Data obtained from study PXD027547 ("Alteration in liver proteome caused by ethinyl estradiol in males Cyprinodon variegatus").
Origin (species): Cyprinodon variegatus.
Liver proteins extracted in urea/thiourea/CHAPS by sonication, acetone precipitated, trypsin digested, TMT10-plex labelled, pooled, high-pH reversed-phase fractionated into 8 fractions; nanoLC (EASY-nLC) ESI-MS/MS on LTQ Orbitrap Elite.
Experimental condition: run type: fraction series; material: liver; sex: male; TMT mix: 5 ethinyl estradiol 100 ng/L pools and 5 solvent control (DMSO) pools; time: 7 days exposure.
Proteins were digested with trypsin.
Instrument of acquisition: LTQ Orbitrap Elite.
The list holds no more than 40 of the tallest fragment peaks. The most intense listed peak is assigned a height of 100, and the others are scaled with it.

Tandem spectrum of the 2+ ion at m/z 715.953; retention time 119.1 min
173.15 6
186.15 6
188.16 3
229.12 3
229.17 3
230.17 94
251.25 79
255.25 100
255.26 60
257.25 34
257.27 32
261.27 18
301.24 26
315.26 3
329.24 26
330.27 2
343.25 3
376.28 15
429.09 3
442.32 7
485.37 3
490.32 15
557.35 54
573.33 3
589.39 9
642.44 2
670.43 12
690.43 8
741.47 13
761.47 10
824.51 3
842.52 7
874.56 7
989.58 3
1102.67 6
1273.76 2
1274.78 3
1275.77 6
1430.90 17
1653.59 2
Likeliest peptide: [TMT6plex]-VLDIATVNK[TMT6plex] (99%)
Mods: a TMT 6/10/11-plex tag on the N-terminus and a TMT 6/10/11-plex tag on K9
Formula: C59[13C]8H117N13[15N]2O18
Calculated mass: 1429.8910 Da
Bonds covered: 8 of 8
Explained peaks: cleaved tag = 230.17 | a1 = 301.24 | b1 = 329.24 | y1 = 376.28 | b2 = 442.32 | y2 = 490.32 | b3 = 557.35 | y3 = 589.39 | a4 = 642.44 | b4 = 670.43 | y4 = 690.43 | b5 = 741.47 | y5 = 761.47 | b6-H2O = 824.51 | b6 = 842.52 | y6 = 874.56 | y7 = 989.58 | y8 = 1102.67 | parent = 1430.90